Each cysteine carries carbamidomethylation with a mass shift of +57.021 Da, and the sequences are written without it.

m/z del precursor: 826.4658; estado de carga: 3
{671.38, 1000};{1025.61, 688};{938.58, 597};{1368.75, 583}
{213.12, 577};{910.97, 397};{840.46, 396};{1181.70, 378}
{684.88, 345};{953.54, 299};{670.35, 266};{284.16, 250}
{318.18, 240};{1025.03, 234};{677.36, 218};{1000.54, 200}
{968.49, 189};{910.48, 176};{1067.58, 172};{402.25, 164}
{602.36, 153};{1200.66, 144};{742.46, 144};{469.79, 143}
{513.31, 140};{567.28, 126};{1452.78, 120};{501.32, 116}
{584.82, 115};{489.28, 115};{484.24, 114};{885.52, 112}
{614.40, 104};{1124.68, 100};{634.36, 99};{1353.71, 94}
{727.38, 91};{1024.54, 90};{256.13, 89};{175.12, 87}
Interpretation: DADRVIGLLNTQGVSPVQLVLNR [99%]
Error: -0.2 ppm; Share of listed intensity explained: 48%; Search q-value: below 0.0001; Measured neutral mass: 2476.376 Da; Residues the ladder does not order: D1-I6, P16-V17, L21-N22
Peak annotations:
ion	m/z
y9+	1025.61
y8+	938.58
b8+	840.46
y11+	1181.70
b9+	953.54
b6+	670.35
internal-VSP	284.16
b13++	677.36
b10+	1067.58
y3+	402.25
y6+	742.46
y8++	469.79
y9++	513.31
b14+	1452.78
y4+	501.32
b11++	584.82
y5+	614.40
y10+	1124.68
b13+	1353.71
b7+	727.38
y1+	175.12

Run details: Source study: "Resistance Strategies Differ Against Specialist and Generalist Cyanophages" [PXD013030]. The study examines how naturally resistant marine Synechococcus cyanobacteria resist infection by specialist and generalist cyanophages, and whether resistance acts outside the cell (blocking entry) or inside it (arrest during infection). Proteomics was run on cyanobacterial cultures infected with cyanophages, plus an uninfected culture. Digested with trypsin. The peptide ions were fragmented by HCD; the mass spectrometer was Q Exactive.